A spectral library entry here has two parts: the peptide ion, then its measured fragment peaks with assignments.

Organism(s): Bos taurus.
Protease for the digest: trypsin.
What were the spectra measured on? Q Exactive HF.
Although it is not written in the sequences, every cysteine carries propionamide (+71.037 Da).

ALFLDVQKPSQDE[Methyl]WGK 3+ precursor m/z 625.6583
129.102 : 286 y1-H2O,
130.086 : 55 y1-NH3,
136.076 : 66,
147.113 : 114 y1,
157.097 : 81 int PS-CO,
157.133 : 999 a2,
159.091 : 117 imm(W),
159.114 : 62,
173.129 : 58,
175.119 : 83,
181.061 : 62,
185.092 : 57 int PS,
185.128 : 518 b2,
185.165 : 277,
187.108 : 253 y2-NH3,
199.071 : 89,
201.123 : 74 int LD-CO,
204.134 : 202 y2,
213.159 : 211,
215.102 : 154 int DV,
228.134 : 174 int VQ,
229.119 : 80 int LD,
233.165 : 438 int LF-CO,
239.149 : 123,
240.133 : 202,
257.161 : 90 int QK,
261.159 : 216 int LF,
284.162 : 66,
287.176 : 88,
332.196 : 237 b3,
343.162 : 113 int DVQ,
376.186 : 280 int FLD,
390.213 : 150 y3,
447.264 : 66,
533.272 : 103 y4,
544.772 : 104 y9++,
571.237 : 51 int PSQDE[Methyl],
599.795 : 61 y10-H2O++,
600.287 : 132 y10-NH3++,
633.287 : 71,
644.390 : 172,
648.297 : 62 y5,
658.333 : 136 y11++,
699.322 : 51,
715.848 : 509 y12++,
746.377 : 55,
757.322 : 53,
772.390 : 281 y13++,
837.942 : 59,
845.438 : 83,
845.925 : 343 y14++,
846.428 : 444 y14++ 13C,
849.373 : 56,
853.388 : 68,
859.523 : 63,
863.411 : 86,
888.472 : 67,
960.440 : 905 y8,
966.479 : 99,
1059.632 : 74,
1062.524 : 53,
1088.547 : 200,
1199.567 : 72 y10-NH3,
1217.620 : 51
Certainty: 0.90

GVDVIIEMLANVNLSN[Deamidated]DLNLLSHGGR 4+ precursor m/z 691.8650
199.181 : 464 int II-CO,
200.139 : 432 int NL-CO,
201.123 : 236 int LS,
213.159 : 276 int VI,
215.104 : 200 int VD,
215.139 : 243 int IE-CO,
217.137 : 258,
227.175 : 264 int II,
228.134 : 227 int NL,
243.134 : 360 int IE,
270.143 : 197,
272.122 : 999 b3,
289.161 : 456 y3,
303.549 : 229,
303.581 : 284,
318.091 : 189 int SN[Deamidated]D,
322.140 : 183,
343.197 : 558 a4,
371.191 : 491 b4,
374.173 : 284 int IEM,
426.219 : 191 y4,
456.284 : 195,
484.272 : 426 b5,
495.829 : 189,
513.251 : 875 y5,
541.279 : 216,
595.310 : 215,
599.307 : 251,
626.334 : 511 y6,
636.330 : 193,
642.325 : 751 y12++,
658.346 : 293,
698.858 : 463 y13++,
708.374 : 211,
716.428 : 263,
726.408 : 208 b7,
747.371 : 196 y14-NH3++,
755.374 : 211,
755.882 : 656 y14++,
756.394 : 316,
757.415 : 187,
805.416 : 274 y15++,
813.474 : 256,
853.458 : 530 y8,
862.445 : 273 y16++,
872.507 : 350,
889.441 : 220 y17-NH3++,
890.936 : 330,
891.426 : 349,
891.936 : 787,
897.941 : 250 y17++,
898.444 : 376 y17++ 13C,
912.429 : 181,
941.461 : 440,
941.983 : 297,
966.536 : 385 y9,
997.506 : 274,
1055.590 : 226,
1196.588 : 347 y11,
1197.630 : 306 y22++,
1198.669 : 311,
1283.636 : 677 y12,
2331.043 : 196,
2437.323 : 218
Certainty: 0.98

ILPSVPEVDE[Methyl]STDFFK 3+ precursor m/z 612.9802
129.103 : 668 y1-H2O,
130.086 : 330 y1-NH3,
136.076 : 349,
147.113 : 580 y1,
159.091 : 212,
167.082 : 554,
173.129 : 202,
175.119 : 178,
183.150 : 209,
184.108 : 142,
185.092 : 403,
199.071 : 144,
199.108 : 151,
199.181 : 999 a2,
201.124 : 568,
212.103 : 529,
216.098 : 287,
227.102 : 375,
227.176 : 543 b2,
228.134 : 160,
229.118 : 520,
231.097 : 176,
243.133 : 151,
260.196 : 152,
266.150 : 744 int PSV-H2O,
272.176 : 156,
284.160 : 307 int PSV,
294.181 : 309 y2,
299.136 : 156,
326.173 : 288 int VPE,
391.234 : 326,
436.233 : 143,
441.191 : 300,
441.251 : 170 y3,
492.320 : 166 b5-H2O,
510.258 : 274 int PSVPE,
519.328 : 456,
556.277 : 218 y4,
641.294 : 274,
650.328 : 149,
657.324 : 315 y5,
664.312 : 195 y11++,
667.378 : 147,
690.410 : 149,
706.352 : 140,
737.349 : 173,
744.357 : 600 y6,
748.388 : 155,
754.397 : 585,
755.412 : 213,
756.380 : 220,
778.393 : 191,
793.382 : 158,
877.439 : 145,
887.406 : 275 y7,
905.501 : 324,
906.492 : 208,
969.511 : 444,
978.500 : 223,
1002.441 : 431 y8,
1075.474 : 159,
1082.586 : 152,
1101.504 : 159 y9,
1327.611 : 362 y11
Certainty: 0.90